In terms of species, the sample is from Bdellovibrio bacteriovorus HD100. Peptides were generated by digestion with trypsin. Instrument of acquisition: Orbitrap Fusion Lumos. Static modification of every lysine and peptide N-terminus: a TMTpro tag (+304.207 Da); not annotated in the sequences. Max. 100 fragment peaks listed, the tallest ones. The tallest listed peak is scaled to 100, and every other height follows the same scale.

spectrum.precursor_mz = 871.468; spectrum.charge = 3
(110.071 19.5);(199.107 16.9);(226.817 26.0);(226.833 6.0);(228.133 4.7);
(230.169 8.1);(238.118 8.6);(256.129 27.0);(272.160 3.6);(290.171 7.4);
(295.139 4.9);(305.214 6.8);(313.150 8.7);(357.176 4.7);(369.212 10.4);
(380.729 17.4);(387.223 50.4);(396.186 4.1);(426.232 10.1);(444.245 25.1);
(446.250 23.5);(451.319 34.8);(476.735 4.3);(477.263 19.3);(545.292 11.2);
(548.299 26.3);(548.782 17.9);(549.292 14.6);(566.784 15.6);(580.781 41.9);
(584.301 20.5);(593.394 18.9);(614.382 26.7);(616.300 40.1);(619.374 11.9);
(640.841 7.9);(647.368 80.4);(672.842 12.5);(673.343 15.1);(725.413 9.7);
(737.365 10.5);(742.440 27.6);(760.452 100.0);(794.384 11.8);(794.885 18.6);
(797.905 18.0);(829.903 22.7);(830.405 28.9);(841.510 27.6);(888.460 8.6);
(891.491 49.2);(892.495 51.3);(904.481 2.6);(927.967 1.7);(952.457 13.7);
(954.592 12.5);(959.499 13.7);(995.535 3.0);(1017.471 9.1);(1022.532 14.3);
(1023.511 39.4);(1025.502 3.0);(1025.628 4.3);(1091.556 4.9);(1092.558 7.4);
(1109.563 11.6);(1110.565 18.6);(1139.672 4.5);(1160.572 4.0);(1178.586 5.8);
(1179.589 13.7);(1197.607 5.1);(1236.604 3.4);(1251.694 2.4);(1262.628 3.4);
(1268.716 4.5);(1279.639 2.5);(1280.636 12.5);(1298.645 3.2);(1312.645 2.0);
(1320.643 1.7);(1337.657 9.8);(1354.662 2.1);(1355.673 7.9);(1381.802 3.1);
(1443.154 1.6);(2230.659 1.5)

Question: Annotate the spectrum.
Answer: 110.071 is immonium H; 305.214 is intact tag; 357.176 is int. IEN; 451.319 is y1; 580.781 is b7 2+; 614.382 is y2; 616.300 is b8 2+; 672.842 is b9 2+; 673.343 is b9 2+ isotope; 725.413 is y3-NH3; 737.365 is b10 2+; 742.440 is y3; 794.384 is b11 2+; 794.885 is b11 2+ isotope; 829.903 is b12 2+; 830.405 is b12 2+ isotope; 841.510 is y4; 888.460 is b5-CH4SO; 952.457 is b5; 954.592 is y5; 959.499 is b6-CH4SO; 1025.628 is y6; 1139.672 is y7; 1251.694 is y8-NH3; 1268.716 is y8; 1381.802 is y9

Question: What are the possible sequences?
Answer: M(ox)EELEAHAIENAIVQYK - 99%
Likely also present: GDAVIMMSSTGPTGI, charge 2, m/z 870.95; its peaks: 290.171 is y3; 387.223 is y4; 444.245 is y5; 477.263 is b2; 545.292 is y6; 548.299 is b3; 647.368 is b4; 760.452 is b5; 891.491 is b6; 1022.532 is b7; 1109.563 is b8; 1354.662 is b11